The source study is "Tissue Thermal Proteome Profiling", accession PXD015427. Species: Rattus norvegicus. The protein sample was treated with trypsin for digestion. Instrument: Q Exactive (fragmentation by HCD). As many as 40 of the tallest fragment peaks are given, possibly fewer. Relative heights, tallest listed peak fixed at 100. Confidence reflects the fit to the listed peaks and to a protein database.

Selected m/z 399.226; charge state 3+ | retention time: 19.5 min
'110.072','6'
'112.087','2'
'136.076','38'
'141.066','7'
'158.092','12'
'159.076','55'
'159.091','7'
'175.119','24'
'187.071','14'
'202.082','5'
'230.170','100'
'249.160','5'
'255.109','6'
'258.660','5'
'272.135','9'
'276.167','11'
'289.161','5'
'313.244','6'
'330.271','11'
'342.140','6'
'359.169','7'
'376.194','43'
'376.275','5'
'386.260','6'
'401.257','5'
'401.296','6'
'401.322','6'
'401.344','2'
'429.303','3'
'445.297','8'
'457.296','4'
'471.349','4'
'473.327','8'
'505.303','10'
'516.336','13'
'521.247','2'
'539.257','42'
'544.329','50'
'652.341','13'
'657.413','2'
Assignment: DAK(+229.16)LYSNR (very high, 99%)
Elemental formula: C49[13C]4H87N14[15N]O16
Monoisotopic mass: 1194.6560 Da
Matched intensity: 79%
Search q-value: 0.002
From protein: Stress-induced-phosphoprotein 1 (Stip1, O35814)
Species: Rattus norvegicus
Observed mass: 1194.656 Da
Stretches of unproven order: D1-A2
Fragment matches:
- 175.119: y1+
- 289.161: y2+
- 376.194: y3+
- 539.257: y4+
- 652.341: y5+
- 505.303: y6++
- 187.071: b2+
- 544.329: b3+
- 657.413: b4+
- 158.092: y1-NH3+
- 272.135: y2-NH3+
- 359.169: y3-NH3+
- 521.247: y4-H2O+
- 159.076: a2+
- 516.336: a3+
- 202.082: int. SN
- 429.303: int. AK(+229.16)
- 471.349: int. K(+229.16)L
- 112.087: immonium R-NH3
- 136.076: immonium Y
- 230.170: cleaved tag